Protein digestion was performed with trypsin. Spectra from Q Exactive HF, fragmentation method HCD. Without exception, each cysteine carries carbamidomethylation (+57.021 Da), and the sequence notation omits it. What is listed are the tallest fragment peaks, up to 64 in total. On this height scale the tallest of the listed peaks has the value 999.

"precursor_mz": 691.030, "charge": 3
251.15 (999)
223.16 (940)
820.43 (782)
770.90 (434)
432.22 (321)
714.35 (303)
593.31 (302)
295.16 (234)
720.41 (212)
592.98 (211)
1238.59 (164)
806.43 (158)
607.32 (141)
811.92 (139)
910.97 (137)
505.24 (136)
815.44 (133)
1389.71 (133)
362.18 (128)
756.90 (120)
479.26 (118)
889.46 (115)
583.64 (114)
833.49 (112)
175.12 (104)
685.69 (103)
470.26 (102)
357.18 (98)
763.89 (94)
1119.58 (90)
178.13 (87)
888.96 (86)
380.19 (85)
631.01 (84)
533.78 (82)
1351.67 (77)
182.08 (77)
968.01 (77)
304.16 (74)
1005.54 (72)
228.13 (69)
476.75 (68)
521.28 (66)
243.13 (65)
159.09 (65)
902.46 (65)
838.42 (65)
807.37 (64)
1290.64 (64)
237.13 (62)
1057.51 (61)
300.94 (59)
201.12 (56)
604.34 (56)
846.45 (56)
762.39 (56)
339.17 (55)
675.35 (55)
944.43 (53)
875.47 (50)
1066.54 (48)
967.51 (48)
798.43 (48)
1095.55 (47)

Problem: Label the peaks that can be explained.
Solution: 182.08 y1, 223.16 a2, 228.13 internal VQ, 237.13 internal VH, 243.13 internal IE, 251.15 b2, 295.16 y2, 304.16 b5 2+, 339.17 internal EVQ-H2O, 357.18 internal EVQ, 362.18 b3-H2O, 380.19 b3, 432.22 y3, 470.26 internal IEVQ, 476.75 y8 2+, 479.26 b4, 533.78 y9 2+, 607.32 b5, 714.35 b13 2+, 720.41 b6, 762.39 b14-NH3 2+, 770.90 b14 2+, 811.92 b15-NH3 2+, 815.44 y7, 820.43 b15 2+, 833.49 b7, 846.45 y15 2+, 888.96 b16 2+, 889.46 b16 2+ isotope, 902.46 y16-NH3 2+, 910.97 y16 2+, 967.51 y17 2+, 968.01 y17 2+ isotope, 1005.54 b9, 1066.54 y9, 1119.58 b10, 1238.59 y11, 1351.67 y12

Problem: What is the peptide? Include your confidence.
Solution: {"HIEVQLLGDNHGNIVHLY": "high, 99%"}